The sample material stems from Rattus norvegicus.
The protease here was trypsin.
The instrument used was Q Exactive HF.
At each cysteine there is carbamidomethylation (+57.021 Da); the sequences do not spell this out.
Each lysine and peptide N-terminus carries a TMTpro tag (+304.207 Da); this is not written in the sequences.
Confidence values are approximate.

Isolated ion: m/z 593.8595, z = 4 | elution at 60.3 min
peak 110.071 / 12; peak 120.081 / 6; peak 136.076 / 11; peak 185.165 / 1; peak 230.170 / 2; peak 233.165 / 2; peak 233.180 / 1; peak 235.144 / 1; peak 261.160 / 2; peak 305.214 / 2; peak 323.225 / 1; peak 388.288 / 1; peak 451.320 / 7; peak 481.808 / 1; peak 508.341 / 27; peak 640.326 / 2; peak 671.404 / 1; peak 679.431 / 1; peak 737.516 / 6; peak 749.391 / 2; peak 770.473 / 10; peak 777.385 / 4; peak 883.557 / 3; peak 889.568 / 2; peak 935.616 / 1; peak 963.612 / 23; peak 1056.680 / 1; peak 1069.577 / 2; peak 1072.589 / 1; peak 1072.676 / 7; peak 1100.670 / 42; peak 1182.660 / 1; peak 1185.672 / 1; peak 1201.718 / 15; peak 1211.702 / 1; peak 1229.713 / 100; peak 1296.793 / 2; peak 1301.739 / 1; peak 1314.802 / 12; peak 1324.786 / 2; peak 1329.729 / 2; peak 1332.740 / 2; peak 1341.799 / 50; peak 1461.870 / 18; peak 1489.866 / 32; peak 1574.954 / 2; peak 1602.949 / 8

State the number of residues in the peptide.
Residue count: 12.

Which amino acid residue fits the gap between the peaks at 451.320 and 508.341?
The difference is 57.021, which corresponds to glycine (G), residue mass 57.021.

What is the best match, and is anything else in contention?
#1 KPEHELFLVYGK | 99%

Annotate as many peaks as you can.
110.07 -> immonium H, 120.08 -> immonium F, 136.08 -> immonium Y, 233.17 -> internal LF-CO, 261.16 -> internal LF, 305.21 -> whole tag, 451.32 -> y1, 508.34 -> y2, 671.40 -> y3, 737.52 -> b1, 770.47 -> y4, 883.56 -> y5, 935.62 -> a3, 963.61 -> b3, 1072.68 -> a4, 1100.67 -> b4, 1201.72 -> a5, 1211.70 -> b5-H2O, 1229.71 -> b5, 1324.79 -> b6-H2O, 1461.87 -> a7, 1489.87 -> b7, 1574.95 -> a8, 1602.95 -> b8